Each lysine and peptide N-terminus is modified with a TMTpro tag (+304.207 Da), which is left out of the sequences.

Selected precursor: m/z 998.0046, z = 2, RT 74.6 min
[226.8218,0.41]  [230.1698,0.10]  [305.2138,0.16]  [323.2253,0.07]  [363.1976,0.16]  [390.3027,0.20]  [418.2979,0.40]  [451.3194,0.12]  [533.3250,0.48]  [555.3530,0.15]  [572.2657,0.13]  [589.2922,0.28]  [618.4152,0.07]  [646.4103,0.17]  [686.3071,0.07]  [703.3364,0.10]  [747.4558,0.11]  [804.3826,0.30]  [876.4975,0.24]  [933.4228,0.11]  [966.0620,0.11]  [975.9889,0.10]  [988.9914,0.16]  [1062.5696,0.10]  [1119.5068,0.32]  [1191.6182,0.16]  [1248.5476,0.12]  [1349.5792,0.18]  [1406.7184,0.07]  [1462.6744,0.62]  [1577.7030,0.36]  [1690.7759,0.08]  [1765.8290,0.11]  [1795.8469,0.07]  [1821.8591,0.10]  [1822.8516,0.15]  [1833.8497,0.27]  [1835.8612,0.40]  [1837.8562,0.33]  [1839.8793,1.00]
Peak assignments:
ion	m/z
y3	363.20
y5	589.29
y6	703.34
y7	804.38
y8	933.42
y9	1119.51
y10	1248.55
y12	1462.67
y13	1577.70
b1	418.30
b2	533.33
b3	646.41
b4	747.46
b5	876.50
b6	1062.57
b7	1191.62
b9	1406.72
y5-NH3	572.27
y6-NH3	686.31
a1	390.30
a3	618.42
precursor-H2O(2+)	988.99
intact tag	305.21
Candidate sequences: {"IDLTEWETNPESTR": "confident, 99%"}
Mods: only the fixed ones; Error: +1.5 ppm; Bond coverage: 10 of 13; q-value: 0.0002; Measured neutral mass: 1993.995 Da

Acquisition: Cleavage enzyme: trypsin. Instrument = Orbitrap Fusion Lumos.